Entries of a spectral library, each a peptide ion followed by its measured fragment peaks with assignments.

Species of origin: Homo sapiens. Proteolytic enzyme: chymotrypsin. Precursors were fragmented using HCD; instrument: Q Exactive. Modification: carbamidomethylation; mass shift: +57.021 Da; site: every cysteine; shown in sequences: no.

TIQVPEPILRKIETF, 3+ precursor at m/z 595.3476
(120.081, 12) "F immonium", (129.102, 4), (130.050, 12), (147.076, 26)
(166.086, 18) "y1+", (173.128, 23), (182.129, 7), (183.113, 15)
(183.149, 3) "internal PI-CO", (187.071, 5), (187.144, 100) "a2+", (199.108, 12) "internal PE-CO"
(200.139, 28) "internal QV-CO", (201.123, 10), (210.124, 6), (211.143, 4) "internal PI"
(213.086, 5), (215.139, 20) "b2+", (227.102, 19) "internal PE", (228.134, 12) "internal QV"
(229.155, 5), (244.093, 4), (260.160, 8), (263.142, 4)
(267.135, 4) "y2+", (343.197, 14) "b3+", (408.237, 5), (412.244, 6)
(448.263, 4), (476.305, 4), (494.284, 5), (494.786, 24)
(517.968, 6), (558.842, 40) "y9++", (589.349, 3) "prec-H2O+++", (614.357, 5) "y10-H2O++"
(659.388, 3), (663.390, 4), (671.889, 58) "y11++", (717.412, 4)
(718.416, 6), (721.422, 10) "y12++", (724.420, 4), (776.471, 7)
(776.941, 14) "y13-NH3++", (785.454, 3) "y13++", (812.449, 3), (813.450, 5)
(823.486, 6), (891.509, 5), (900.566, 4), (901.558, 5)
(926.535, 4), (927.549, 6), (928.552, 12), (929.554, 22)
(987.557, 4), (988.564, 27), (1014.647, 13), (1041.641, 6)
(1042.635, 21), (1116.679, 26) "y9+", (1245.718, 4) "y10+", (1342.773, 27) "y11+"
Confidence: 0.99

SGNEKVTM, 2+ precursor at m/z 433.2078
(120.081, 7), (129.102, 100), (132.102, 4), (133.032, 20)
(133.061, 4), (136.076, 11), (143.118, 4), (145.061, 32) "b2+"
(150.058, 75) "y1+", (156.077, 7), (157.097, 5), (173.128, 13) "internal VT-CO"
(182.081, 6), (186.124, 8), (190.053, 4), (201.123, 8) "internal VT"
(221.103, 5), (228.170, 4) "internal KV", (240.134, 11) "internal EK-H2O", (244.093, 8) "internal NE"
(251.106, 36) "y2+", (252.114, 4), (258.144, 7) "internal EK", (259.104, 6) "b3+"
(269.159, 5), (278.153, 6), (279.134, 7), (319.140, 4)
(320.146, 4), (355.161, 7), (357.214, 8) "internal EKV", (371.120, 4) "b4-NH3+"
(372.188, 6) "internal NEK", (381.181, 4) "y7-NH3++", (388.146, 14) "b4+", (394.171, 4)
(453.247, 4), (471.255, 14) "internal NEKV", (478.269, 13) "y4+", (488.210, 5)
(494.272, 10), (499.212, 6) "b5-NH3+", (511.253, 5), (516.242, 8) "b5+"
(528.273, 9), (546.316, 8), (572.309, 4), (575.242, 10)
(580.274, 4), (589.305, 4) "y5-H2O+", (597.299, 12) "b6-H2O+", (598.287, 6) "b6-NH3+"
(603.361, 4), (607.308, 8) "y5+", (615.309, 25) "b6+", (617.290, 5)
(629.330, 4), (646.319, 7), (674.307, 6), (698.343, 7) "b7-H2O+"
(699.334, 5) "b7-NH3+", (716.355, 15) "b7+", (721.351, 8) "y6+", (778.385, 7)
Confidence: 0.99

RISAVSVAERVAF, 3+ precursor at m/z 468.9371
(120.081, 47) "F immonium", (129.102, 17), (132.102, 7), (136.076, 13)
(143.118, 7) "internal AV-CO", (147.076, 12), (159.092, 5), (159.113, 18) "internal VS-CO"
(165.054, 4), (166.086, 41) "y1+", (171.112, 5) "internal AV", (182.081, 7)
(183.113, 5) "internal IS-H2O", (183.149, 5), (187.108, 8) "internal VS", (188.071, 8)
(201.123, 9) "internal IS", (205.097, 6), (207.112, 7), (227.102, 6)
(229.118, 5), (237.123, 7) "y2+", (244.129, 31), (285.133, 3)
(298.679, 9) "b6-H2O++", (307.685, 4) "b6++", (334.217, 4), (340.160, 5)
(355.209, 5), (357.184, 4), (357.224, 3) "b3+", (377.234, 17)
(397.779, 5), (400.265, 10) "a4+", (411.772, 5), (428.261, 45) "b4+"
(435.271, 3), (456.256, 5) "internal VAER", (492.293, 9) "y4+", (499.337, 17) "a5+"
(523.769, 4), (527.334, 32) "b5+", (535.309, 24) "b10++", (570.848, 6)
(584.353, 6), (584.841, 7) "b11++", (586.364, 9) "a6+", (596.351, 49) "b6-H2O+"
(598.365, 3), (603.327, 3) "y5-H2O+", (606.363, 12), (614.361, 51) "b6+"
(620.362, 17) "b12++", (621.335, 35) "y5+", (626.365, 3), (656.410, 15)
(685.437, 10) "a7+", (692.371, 100) "y6+", (713.429, 15) "b7+", (724.482, 3)
(725.488, 8), (791.443, 13) "y7+", (857.427, 4), (878.473, 19) "y8+"
Confidence: 0.99

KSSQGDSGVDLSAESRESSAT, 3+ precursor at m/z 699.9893
(120.066, 53) "y1+", (129.102, 35), (131.082, 12) "internal SA-CO", (132.102, 7)
(159.076, 24) "internal SA", (173.092, 20) "y2-H2O+", (191.103, 19) "y2+", (201.123, 18) "internal LS"
(229.118, 7) "internal DL", (230.113, 10), (237.123, 12), (247.129, 15)
(260.124, 17) "y3-H2O+", (298.140, 9), (359.155, 6) "internal DSGV", (395.193, 7)
(460.211, 8) "y9-H2O++", (481.214, 21) "b10++", (503.725, 7) "y10-H2O++", (537.757, 8) "b11++"
(572.267, 9) "b12-H2O++", (581.267, 10) "b12++", (603.272, 17) "b6+", (650.309, 11) "y6+"
(675.341, 6), (688.312, 6), (690.305, 8) "b7+", (690.833, 10)
(691.324, 7), (693.986, 13) "prec-H2O+++", (719.329, 7) "y7-H2O+", (729.315, 13) "b8-H2O+"
(737.342, 35) "y7+", (747.326, 42) "b8+", (768.879, 7), (802.881, 10) "b16++"
(804.384, 10), (805.376, 7), (812.393, 12), (816.348, 9)
(818.375, 7), (846.394, 30) "b9+", (848.380, 12) "y8-H2O+", (866.384, 44) "y8+"
(875.422, 11), (898.418, 20), (901.913, 8) "b18-H2O++", (905.395, 9)
(910.918, 18) "b18++", (919.414, 7) "y9-H2O+", (936.419, 8), (937.422, 44) "y9+"
(945.427, 31) "b19-H2O++", (954.433, 25) "b19++", (961.422, 100) "b10+", (975.949, 12)
(980.944, 8) "b20-H2O++", (981.442, 11) "b20-NH3++", (989.951, 20) "b20++", (990.452, 28) "b20++ M+1"
(1006.475, 35), (1024.454, 48) "y10+", (1074.504, 17) "b11+", (1143.525, 6) "b12-H2O+"
Confidence: 0.99

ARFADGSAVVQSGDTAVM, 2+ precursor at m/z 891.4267
(129.102, 18), (143.118, 8) "internal AV-CO", (150.058, 17) "y1+", (166.086, 7)
(171.113, 10) "internal AV", (173.092, 7) "internal TA", (182.081, 8), (228.133, 16) "internal VQ"
(231.098, 9), (237.123, 8), (249.127, 31) "y2+", (256.092, 8)
(260.088, 7) "internal DGS", (292.129, 16), (343.125, 18), (345.140, 11) "internal GDTA"
(361.135, 11) "internal SGDT", (388.145, 11) "internal QSGD", (414.162, 14), (432.172, 15)
(438.222, 7) "b9++", (444.210, 7), (446.250, 8) "b4+", (471.183, 12)
(487.214, 8), (487.756, 12) "b10++", (513.229, 7), (525.193, 8)
(531.240, 15), (542.217, 8), (544.738, 11), (551.787, 8) "b11++"
(560.230, 8), (561.279, 31) "b5+", (595.302, 12) "b12++", (601.282, 9)
(641.289, 9), (659.298, 19), (705.330, 12) "b7+", (708.831, 12)
(714.332, 9), (722.844, 23) "b15-H2O++", (731.848, 24) "b15++", (737.846, 8)
(750.348, 8), (758.365, 17) "b8-H2O+", (767.370, 8) "b16++", (776.368, 24) "b8+"
(791.443, 10), (847.444, 19) "a9+", (875.436, 100) "b9+", (946.508, 18) "a10+"
(974.506, 93) "b10+", (1074.574, 7) "a11+", (1088.467, 10), (1097.563, 8)
(1102.564, 69) "b11+", (1189.598, 18) "b12+", (1201.564, 7), (1246.620, 10) "b13+"
(1361.641, 19) "b14+", (1462.701, 7) "b15+", (1505.742, 9) "a16+", (1533.731, 25) "b16+"
Confidence: 0.99